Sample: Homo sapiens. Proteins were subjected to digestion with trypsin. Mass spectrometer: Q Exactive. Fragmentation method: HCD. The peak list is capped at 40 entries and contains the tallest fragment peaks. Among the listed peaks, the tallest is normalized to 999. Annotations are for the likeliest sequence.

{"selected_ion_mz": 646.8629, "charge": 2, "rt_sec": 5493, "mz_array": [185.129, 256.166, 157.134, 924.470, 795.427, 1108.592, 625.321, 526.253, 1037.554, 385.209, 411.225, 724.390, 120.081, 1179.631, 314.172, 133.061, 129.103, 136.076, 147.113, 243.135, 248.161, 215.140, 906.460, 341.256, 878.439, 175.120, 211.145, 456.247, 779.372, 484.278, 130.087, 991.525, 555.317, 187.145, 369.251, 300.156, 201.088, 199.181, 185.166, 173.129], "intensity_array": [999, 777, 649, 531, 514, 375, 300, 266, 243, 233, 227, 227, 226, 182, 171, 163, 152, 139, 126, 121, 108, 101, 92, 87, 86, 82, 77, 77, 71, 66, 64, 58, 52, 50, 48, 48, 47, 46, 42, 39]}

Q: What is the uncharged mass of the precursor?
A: 1291.711 Da [(m/z − 1.00728) × 2].

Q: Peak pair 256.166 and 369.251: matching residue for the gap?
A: The gap equals 113.085 and corresponds to leucine or isoleucine (L/I), which has a residue mass of 113.084.

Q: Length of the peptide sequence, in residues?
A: A total of 12 residues.

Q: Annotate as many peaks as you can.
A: 147.113 -> y1, 248.161 -> y2, 411.225 -> y3, 526.253 -> y4, 625.321 -> y5, 724.390 -> y6, 795.427 -> y7, 924.470 -> y8, 1037.554 -> y9, 1108.592 -> y10, 1179.631 -> y11, 185.129 -> b2, 256.166 -> b3, 369.251 -> b4, 129.103 -> y1-H2O, 130.087 -> y1-NH3, 906.460 -> y8-H2O, 157.134 -> a2, 341.256 -> a4, 201.088 -> internal EA, 215.140 -> internal LE-CO, 243.135 -> internal LE, 300.156 -> internal EAV, 314.172 -> internal ALE, 385.209 -> internal AALE, 136.076 -> immonium Y

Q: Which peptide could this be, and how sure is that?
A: IAALEAVVDYTK [confident]

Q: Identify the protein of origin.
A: Transcription initiation factor TFIID subunit 2 (TAF2, Q6P1X5), residues 888 to 899.

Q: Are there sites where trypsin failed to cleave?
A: None present.

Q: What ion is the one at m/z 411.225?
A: At m/z 411.225 the ion is y3, which denotes the last 3 residues (YTK), charge 1+.

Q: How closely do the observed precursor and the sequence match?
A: Calculation gives m/z 646.8585, hence an error of +6.9 ppm.